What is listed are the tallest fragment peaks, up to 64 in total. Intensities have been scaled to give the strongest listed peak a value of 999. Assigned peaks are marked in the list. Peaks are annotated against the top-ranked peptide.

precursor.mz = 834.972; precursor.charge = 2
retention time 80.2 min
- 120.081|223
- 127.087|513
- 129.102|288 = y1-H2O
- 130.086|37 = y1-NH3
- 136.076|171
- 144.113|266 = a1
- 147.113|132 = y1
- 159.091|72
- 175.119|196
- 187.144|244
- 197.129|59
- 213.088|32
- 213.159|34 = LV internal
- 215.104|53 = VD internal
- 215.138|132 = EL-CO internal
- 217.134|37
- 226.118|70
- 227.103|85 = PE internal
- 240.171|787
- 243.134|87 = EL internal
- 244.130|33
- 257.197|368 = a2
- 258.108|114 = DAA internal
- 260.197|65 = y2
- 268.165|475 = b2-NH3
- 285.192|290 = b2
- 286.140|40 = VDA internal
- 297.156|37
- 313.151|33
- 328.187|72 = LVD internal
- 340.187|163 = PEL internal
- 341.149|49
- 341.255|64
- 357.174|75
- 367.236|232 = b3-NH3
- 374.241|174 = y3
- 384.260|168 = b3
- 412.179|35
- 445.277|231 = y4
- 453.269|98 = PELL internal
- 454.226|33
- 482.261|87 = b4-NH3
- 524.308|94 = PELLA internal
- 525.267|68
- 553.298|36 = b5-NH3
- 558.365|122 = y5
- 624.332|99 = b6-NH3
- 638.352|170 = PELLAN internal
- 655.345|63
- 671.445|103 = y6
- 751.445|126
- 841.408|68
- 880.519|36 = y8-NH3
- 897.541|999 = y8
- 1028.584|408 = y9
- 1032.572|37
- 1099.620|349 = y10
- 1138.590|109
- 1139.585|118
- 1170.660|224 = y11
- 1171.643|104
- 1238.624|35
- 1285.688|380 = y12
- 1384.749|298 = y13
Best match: K(carb)LVDAAMPELLANIK
Est. probability: 90%
Mods: carbamylation on K1
Chemical formula: C74H129N19O22S
Calculated mass: 1667.9280 Da
Matched intensity: 67%
Backbone bonds with an ion: 12 of 14
From protein: Malate dehydrogenase (DPMN_015917, A0A9D4S426)
Location: 314-328
Residues the ladder does not order: K1-L2, P8-E9

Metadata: Sample from Dreissena polymorpha. The digestion used trypsin. Spectrometer: Q Exactive.